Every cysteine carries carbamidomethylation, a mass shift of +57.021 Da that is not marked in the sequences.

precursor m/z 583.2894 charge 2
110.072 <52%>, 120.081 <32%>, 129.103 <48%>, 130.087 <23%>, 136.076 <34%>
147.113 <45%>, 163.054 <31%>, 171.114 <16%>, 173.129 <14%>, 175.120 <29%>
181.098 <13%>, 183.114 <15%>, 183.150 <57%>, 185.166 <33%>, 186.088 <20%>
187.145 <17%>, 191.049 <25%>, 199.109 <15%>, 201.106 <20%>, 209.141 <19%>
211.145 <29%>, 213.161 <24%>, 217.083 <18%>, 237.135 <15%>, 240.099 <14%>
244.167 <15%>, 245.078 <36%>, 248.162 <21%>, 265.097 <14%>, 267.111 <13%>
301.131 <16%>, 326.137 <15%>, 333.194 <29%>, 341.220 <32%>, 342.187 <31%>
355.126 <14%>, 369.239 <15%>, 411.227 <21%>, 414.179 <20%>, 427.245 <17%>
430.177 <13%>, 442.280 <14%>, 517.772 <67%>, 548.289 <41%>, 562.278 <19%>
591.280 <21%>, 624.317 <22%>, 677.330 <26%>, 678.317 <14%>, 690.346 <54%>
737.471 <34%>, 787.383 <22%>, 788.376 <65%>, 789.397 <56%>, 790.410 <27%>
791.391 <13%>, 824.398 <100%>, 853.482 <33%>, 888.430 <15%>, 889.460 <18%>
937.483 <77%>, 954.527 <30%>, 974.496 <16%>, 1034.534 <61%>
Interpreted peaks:
147.11	y(1) +K
248.16	y(2) +T
411.23	y(3) +Y
548.29	y(4) +H
677.33	y(5) +E
824.40	y(6) +F
937.48	y(7) +L
1034.53	y(8) +P
517.77	y(8)(2+)
342.19	b(3) +MPL
129.10	y(1)-H2O
130.09	y(1)-NH3
201.11	a(2)
414.18	int. FEH
430.18	int. EHY
624.32	int. PLFEH
787.38	int. PLFEHY
110.07	imm H
120.08	imm F
136.08	imm Y
Interpretation: MPLFEHYTK
Match probability: 0.99
Elemental formula: C55H80N12O14S
Theoretical neutral mass: 1164.5638 Da
Error: +0.4 ppm
Bond coverage: 8 of 8
Stretches of unproven order: none

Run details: Sample origin: Zalophus californianus. Digestion of the proteins employed trypsin. Spectra from Orbitrap Fusion Lumos.